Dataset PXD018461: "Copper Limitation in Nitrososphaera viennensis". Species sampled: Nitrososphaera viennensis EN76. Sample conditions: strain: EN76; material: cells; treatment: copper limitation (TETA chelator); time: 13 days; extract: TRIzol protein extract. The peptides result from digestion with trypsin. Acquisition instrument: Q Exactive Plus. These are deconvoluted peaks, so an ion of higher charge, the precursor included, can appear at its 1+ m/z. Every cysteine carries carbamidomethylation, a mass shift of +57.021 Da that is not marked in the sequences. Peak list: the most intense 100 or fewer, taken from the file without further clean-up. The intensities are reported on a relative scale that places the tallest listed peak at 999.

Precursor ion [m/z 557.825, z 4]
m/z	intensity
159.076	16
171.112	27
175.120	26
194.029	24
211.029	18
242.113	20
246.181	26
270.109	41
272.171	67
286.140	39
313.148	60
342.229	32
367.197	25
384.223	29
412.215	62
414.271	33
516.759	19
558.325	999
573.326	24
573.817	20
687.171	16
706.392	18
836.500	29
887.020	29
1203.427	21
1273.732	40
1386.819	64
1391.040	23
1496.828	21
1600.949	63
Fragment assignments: 1386.819 = y11, 1600.949 = y13, 1273.732 = y10, 286.140 = GID internal, 887.020 = y15^2, 836.500 = y14^2, 175.120 = y1, 367.197 = b4-H2O, 573.326 = y9^2
Likeliest peptide: VGIDATATILKPKERFEIAR
Conf.: 90%
Other candidates: none close
Share of listed intensity explained: 18%
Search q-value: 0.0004
Protein: Anhydromevalonate phosphate decarboxylase (NVIE_013060, A0A060HPR1)
Location: 429-448
Order taken from the database: V1-A5, T8-I9, P12-A19